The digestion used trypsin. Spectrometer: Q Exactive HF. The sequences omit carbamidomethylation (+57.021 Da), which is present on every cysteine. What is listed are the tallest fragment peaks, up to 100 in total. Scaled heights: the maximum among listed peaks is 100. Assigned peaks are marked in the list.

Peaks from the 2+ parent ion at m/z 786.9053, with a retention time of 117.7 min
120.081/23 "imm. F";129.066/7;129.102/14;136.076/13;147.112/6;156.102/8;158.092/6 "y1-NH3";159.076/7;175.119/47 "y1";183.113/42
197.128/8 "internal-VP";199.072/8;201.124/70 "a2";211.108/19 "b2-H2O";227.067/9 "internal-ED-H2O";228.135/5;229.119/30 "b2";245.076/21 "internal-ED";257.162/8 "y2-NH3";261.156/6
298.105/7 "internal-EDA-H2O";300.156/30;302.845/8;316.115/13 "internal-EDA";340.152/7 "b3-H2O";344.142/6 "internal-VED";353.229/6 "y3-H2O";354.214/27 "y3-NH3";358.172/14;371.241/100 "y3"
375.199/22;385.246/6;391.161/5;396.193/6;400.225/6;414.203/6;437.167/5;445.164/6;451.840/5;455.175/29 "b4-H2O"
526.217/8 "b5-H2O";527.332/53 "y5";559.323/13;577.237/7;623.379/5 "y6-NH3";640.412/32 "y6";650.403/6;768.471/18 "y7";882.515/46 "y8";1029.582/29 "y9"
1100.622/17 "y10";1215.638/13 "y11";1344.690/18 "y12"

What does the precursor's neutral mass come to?
M = (m/z − 1.00728) × 2 = 1571.796 Da.

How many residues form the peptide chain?
14 residues.

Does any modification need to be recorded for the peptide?
No modifications to list.

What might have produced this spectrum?
#1 EVEDAFNQLGVPVR - confident, 99%

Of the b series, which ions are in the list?
b2.

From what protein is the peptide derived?
Component of cysteine desulfurase activator complex (sufB, B4EX50, Proteus mirabilis), residues 125 to 138.

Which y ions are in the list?
y1, y3, y5, y6, y7, y8, y9, y10, y11 and y12.

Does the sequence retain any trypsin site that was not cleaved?
None.